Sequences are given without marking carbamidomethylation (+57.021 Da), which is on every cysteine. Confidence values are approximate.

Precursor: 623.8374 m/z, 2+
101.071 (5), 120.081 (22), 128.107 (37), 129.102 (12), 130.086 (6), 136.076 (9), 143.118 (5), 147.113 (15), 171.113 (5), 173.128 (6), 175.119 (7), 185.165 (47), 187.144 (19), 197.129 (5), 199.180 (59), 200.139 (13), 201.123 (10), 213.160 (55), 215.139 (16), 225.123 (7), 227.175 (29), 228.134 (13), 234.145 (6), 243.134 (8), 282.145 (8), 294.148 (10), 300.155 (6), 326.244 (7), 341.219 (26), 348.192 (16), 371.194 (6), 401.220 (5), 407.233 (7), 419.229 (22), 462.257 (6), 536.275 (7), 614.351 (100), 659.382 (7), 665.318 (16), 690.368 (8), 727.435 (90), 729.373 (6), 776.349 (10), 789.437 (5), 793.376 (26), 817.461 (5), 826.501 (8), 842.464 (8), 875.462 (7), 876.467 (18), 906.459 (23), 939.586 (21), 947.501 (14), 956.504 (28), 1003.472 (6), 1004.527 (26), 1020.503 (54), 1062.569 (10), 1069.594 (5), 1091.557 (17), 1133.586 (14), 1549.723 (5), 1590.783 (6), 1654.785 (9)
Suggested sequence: ILNLQEEIM[Oxidation]K [secure]
Modifications: oxidation on M9 | Chemical formula: C54H95N13O18S | Theoretical neutral mass: 1245.6639 Da | Error: -2.9 ppm | Bond coverage: 9 of 9 | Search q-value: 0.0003 | Precursor neutral mass: 1245.660 Da | Stretches of unproven order: none
Peaks accounted for: y1 = 147.113, y2 = 294.148, y3 = 407.233, y4 = 536.275, y5 = 665.318, y6 = 793.376, y7 = 906.459, y8 = 1020.503, y9 = 1133.586, b2 = 227.175, b3 = 341.219, y1-18 = 129.102, y1-17 = 130.086, y6-64 = 729.373, y6-17 = 776.349, y7-64 = 842.464, y8-64 = 956.504, y8-17 = 1003.472, y9-64 = 1069.594, a2 = 199.180, int. LQE = 371.194, imm Q = 101.071

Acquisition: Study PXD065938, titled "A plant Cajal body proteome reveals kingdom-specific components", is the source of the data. Sample: Nicotiana benthamiana. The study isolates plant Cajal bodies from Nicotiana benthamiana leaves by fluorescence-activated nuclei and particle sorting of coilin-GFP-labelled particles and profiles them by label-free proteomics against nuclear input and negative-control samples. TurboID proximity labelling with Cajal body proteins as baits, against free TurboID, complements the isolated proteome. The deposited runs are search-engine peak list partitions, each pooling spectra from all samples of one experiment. Sample conditions: material: leaf nuclear fractions and isolated Cajal bodies; extract: fluorescence-activated sorted nuclei and particles, crosslink reversed; method: label-free, Orbitrap Exploris 480, top20 HCD; pooled peak list. Proteolysis: trypsin. Multiply charged fragments may be listed at their singly charged m/z, since the data were charge-deconvoluted.